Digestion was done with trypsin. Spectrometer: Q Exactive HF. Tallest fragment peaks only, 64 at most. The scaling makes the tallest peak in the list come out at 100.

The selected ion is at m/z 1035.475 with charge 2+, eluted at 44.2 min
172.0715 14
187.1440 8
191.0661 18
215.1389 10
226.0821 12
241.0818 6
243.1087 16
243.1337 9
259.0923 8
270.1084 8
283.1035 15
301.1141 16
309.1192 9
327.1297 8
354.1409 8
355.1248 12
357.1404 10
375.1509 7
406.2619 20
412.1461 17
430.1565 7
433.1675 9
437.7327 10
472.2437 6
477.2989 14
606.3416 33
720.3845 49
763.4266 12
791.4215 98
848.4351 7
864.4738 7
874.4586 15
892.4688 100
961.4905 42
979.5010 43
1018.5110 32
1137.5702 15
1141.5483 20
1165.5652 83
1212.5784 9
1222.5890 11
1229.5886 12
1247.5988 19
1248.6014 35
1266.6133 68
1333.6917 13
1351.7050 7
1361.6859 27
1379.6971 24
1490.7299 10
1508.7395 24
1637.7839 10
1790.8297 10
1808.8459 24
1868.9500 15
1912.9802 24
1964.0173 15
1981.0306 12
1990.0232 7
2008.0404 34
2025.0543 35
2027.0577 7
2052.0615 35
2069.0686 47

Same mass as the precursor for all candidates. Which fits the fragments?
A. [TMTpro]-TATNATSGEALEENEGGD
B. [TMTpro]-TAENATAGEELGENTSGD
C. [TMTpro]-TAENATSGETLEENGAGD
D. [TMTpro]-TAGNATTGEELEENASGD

[TMTpro]-TAENATSGETLEENGAGD, option C. Count of matched b and y ions: 6 for A, 7 for B, 15 for C and 3 for D.

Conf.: 99%
Ion assignments: [(172.07, "NG internal"), (187.14, "TL-CO internal"), (191.07, "y2"), (215.14, "TL internal"), (241.08, "EE-H2O internal"), (243.11, "NGA internal"), (243.13, "LE internal"), (259.09, "EE internal"), (301.11, "y4-H2O"), (375.15, "TSGE internal"), (406.26, "b1"), (430.16, "EENG internal"), (433.17, "y5"), (477.30, "b2"), (606.34, "b3"), (720.38, "b4"), (763.43, "a5"), (791.42, "b5"), (864.47, "a6"), (874.46, "b6-H2O"), (892.47, "b6"), (961.49, "b7-H2O"), (979.50, "b7"), (1018.51, "b8-H2O"), (1137.57, "a9"), (1165.57, "b9"), (1248.60, "b10-H2O"), (1266.61, "b10"), (1351.71, "a11"), (1361.69, "b11-H2O"), (1379.70, "b11"), (1490.73, "b12-H2O"), (1508.74, "b12"), (1637.78, "b13"), (1790.83, "b15-H2O"), (1808.85, "b15")]